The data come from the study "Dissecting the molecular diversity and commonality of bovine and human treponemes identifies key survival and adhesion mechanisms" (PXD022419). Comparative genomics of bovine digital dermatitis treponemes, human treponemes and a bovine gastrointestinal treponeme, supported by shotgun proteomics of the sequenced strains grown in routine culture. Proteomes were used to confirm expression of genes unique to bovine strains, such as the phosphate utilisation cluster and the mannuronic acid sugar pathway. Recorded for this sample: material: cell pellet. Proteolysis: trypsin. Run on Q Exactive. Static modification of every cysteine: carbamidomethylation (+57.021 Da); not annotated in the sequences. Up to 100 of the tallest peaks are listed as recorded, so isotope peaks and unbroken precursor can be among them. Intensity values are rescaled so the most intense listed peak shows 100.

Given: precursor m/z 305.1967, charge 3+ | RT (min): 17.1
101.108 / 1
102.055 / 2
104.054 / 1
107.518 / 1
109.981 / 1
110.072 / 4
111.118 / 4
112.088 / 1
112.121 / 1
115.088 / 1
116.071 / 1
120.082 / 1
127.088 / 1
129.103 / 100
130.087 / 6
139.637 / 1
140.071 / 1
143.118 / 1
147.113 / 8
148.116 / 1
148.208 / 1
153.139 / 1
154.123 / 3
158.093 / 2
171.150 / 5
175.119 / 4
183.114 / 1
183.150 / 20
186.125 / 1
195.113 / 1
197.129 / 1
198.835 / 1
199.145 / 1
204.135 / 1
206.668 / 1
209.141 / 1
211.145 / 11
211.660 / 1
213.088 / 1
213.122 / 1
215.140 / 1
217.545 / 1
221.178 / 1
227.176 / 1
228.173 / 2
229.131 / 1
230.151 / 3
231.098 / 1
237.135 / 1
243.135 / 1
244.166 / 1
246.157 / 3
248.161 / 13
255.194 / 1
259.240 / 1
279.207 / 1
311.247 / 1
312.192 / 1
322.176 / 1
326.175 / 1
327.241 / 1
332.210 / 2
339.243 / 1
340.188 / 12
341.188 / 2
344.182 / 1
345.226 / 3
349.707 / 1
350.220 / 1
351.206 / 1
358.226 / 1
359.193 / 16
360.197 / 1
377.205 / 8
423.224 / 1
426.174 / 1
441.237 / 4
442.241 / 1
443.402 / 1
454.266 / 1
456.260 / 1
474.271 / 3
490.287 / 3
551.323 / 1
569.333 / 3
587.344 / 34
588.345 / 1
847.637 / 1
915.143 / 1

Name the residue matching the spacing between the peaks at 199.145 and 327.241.
For a gap of 128.096, the match is lysine (K), with residue mass 128.095.

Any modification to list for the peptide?
No modification to report.

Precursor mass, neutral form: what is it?
With 1.00728 as the proton mass, (m/z − 1.00728) × 3 = 912.568 Da.

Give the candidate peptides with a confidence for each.
VVKPIETK
Probability correct: 0.99
Alternative assignments: -

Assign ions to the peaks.
immonium K (101.108), immonium E (102.055), y2-NH3++ (116.071), y1-H2O+ (129.103), y1-NH3+ (130.087), y1+ (147.113), y1+ iso1 (148.116), a2+ (171.150), b2+ (199.145), b4-NH3++ (204.135), y2-H2O+ (230.151), y4-NH3++ (237.135), y2+ (248.161), int(PIE-H2O) (322.176), int(IET-H2O) (326.175), b3+ (327.241), int(KPI) (339.243), int(PIE) (340.188), int(PIE) iso1 (341.188), int(IET) (344.182), y6-NH3++ (349.707), y6++ (358.226), y3-H2O+ (359.193), y3-H2O+ iso1 (360.197), y3+ (377.205), int(PIET) (441.237), int(PIET) iso1 (442.241), y4+ (490.287), y5-H2O+ (569.333), y5+ (587.344), y5+ iso1 (588.345)

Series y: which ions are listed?
y1, y2, y3, y4, y5 and y6.

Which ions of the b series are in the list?
b2 and b3.

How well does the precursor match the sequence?
The computed m/z is 305.1954; the error is therefore +4.2 ppm.

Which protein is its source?
Uncharacterized protein (FUT82_12540, A0AAE6IVK4, Treponema phagedenis), residues 220 to 227.